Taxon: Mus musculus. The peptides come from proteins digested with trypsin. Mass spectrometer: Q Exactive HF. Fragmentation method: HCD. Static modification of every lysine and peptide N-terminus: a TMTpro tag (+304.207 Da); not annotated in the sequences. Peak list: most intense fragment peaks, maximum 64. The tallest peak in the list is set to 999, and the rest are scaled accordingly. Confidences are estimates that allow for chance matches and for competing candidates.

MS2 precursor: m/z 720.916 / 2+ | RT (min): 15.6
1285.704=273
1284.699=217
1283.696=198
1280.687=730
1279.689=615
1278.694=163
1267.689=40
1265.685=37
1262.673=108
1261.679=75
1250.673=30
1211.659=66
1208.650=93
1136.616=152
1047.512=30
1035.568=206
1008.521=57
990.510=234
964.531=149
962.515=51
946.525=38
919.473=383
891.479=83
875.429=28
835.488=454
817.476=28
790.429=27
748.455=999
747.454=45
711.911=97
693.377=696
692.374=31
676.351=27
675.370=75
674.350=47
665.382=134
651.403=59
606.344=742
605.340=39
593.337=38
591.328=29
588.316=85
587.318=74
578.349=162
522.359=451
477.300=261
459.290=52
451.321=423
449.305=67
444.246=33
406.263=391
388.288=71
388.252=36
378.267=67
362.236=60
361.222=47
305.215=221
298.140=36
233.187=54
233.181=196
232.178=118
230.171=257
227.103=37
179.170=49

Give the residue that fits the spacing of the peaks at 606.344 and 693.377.
Taking the difference yields 87.033, in agreement with serine (S), residue mass 87.032.

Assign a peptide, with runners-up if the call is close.
TAESPEAK
Probability: 99%
Not ruled out: none

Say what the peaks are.
int. PE 227.103
int. PEA 298.140
cleaved tag 305.215
a1 378.267
b1 406.263
a2 449.305
y1 451.321
b2-H2O 459.290
b2 477.300
y2 522.359
a3 578.349
b3 606.344
y3 651.403
a4 665.382
b4-H2O 675.370
b4 693.377
p-H2O²⁺ 711.911
y4 748.455
b5 790.429
y5-H2O 817.476
y5 835.488
a6 891.479
b6 919.473
y6-H2O 946.525
a7 962.515
y6 964.531
b7 990.510
y7 1035.568

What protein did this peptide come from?
Titin (Ttn, A2ASS6), residues 34620 to 34627.

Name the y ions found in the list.
y1, y2, y3, y4, y5, y6 and y7.

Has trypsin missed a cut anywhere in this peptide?
Count: 0.